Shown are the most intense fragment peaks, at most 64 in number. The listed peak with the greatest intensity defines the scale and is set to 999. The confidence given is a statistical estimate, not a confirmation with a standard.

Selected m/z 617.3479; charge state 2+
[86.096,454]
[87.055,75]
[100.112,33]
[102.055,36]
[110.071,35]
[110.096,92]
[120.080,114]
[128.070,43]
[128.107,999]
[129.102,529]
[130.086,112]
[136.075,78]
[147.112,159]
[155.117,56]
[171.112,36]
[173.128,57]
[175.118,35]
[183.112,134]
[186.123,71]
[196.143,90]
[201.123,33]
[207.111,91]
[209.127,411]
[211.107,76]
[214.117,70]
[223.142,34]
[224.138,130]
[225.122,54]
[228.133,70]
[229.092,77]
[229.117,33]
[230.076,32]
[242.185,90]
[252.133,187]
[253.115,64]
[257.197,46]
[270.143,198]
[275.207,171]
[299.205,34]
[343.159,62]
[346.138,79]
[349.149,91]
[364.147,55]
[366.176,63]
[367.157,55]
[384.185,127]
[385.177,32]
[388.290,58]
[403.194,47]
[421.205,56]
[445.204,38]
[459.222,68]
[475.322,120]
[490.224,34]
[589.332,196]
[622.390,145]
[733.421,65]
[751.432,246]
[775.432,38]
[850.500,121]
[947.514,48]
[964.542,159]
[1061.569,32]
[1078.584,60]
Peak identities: 128.107 [a1] | 129.102 [y1-H2O] | 86.096 [L/I immonium] | 751.432 [y6] | 270.143 [b2] | 252.133 [b2-H2O] | 275.207 [y2] | 964.542 [y8] | 147.112 [y1] | 622.390 [y5] | 183.112 [internal SL-H2O] | 384.185 [b3] | 850.500 [y7] | 475.322 [y4] | 120.080 [F immonium] | 130.086 [y1-NH3] | 242.185 [internal LK] | 346.138 [internal EFS-H2O] | 229.092 [internal NN] | 211.107 [internal VE-H2O] | 87.055 [N immonium] | 186.123 [internal NV-CO] | 214.117 [internal NV] | 733.421 [y6-H2O] | 253.115 [b2-NH3] | 366.176 [b3-H2O] | 343.159 [internal NVE] | 1078.584 [y9] | 388.290 [y3] | 173.128 [internal SL-CO] | 367.157 [b3-NH3] | 364.147 [internal EFS] | 947.514 [y8-NH3] | 257.197 [y2-H2O] | 102.055 [E immonium] | 490.224 [internal NVEF] | 229.117 [internal VE] | 201.123 [internal SL]
Proposed sequence: (+42.01)-LNNVEFSLKK
P(correct): 75%
Other candidates: nothing close

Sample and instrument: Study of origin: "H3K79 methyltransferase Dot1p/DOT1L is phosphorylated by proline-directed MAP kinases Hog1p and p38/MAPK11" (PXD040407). Origin (species): Saccharomyces cerevisiae. Recorded for this sample: material: purified Dot1p protein (gel band). enzyme=trypsin. The mass spectrometer used for acquisition was Q Exactive HF.